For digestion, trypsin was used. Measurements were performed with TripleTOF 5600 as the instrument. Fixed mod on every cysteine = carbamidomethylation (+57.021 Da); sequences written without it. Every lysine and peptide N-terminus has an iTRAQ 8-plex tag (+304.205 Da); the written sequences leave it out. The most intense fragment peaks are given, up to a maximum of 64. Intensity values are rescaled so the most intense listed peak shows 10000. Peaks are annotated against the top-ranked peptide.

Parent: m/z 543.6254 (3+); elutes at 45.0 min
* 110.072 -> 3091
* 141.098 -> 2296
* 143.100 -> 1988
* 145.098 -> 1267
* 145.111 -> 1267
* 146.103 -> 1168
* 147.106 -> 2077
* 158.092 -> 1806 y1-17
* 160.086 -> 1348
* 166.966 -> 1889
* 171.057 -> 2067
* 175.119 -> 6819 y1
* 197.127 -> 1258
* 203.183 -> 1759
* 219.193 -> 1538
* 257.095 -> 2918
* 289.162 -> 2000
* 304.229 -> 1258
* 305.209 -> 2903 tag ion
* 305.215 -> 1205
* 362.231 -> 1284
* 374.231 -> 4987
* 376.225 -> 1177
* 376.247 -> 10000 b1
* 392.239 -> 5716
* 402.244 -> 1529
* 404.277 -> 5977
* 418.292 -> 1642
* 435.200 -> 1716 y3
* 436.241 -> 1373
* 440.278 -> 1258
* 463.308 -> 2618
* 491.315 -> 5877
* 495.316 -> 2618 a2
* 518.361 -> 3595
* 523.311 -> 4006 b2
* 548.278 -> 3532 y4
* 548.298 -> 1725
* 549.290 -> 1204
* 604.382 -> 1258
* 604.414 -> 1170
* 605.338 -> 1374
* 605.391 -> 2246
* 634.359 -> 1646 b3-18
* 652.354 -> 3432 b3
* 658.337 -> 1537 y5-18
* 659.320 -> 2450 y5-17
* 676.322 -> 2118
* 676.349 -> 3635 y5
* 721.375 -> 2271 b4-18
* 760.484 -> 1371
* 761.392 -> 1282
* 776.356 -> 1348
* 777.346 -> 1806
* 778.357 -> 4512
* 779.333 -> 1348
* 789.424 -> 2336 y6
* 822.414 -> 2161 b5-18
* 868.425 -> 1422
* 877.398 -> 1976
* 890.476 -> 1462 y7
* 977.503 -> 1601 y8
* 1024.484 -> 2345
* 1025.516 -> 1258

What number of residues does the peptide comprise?
Residue count: 11.

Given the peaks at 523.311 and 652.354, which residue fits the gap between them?
Observed 129.043, residue mass 129.043, matched to glutamate (E).

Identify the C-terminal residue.
Arginine [R].

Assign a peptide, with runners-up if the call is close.
AFESTLQLMER, probability 99%

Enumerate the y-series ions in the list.
y1, y3, y4, y5, y6, y7 and y8.

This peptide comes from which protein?
Elongator complex protein 1 (Elp1, Q7TT37), residues 1259 to 1269.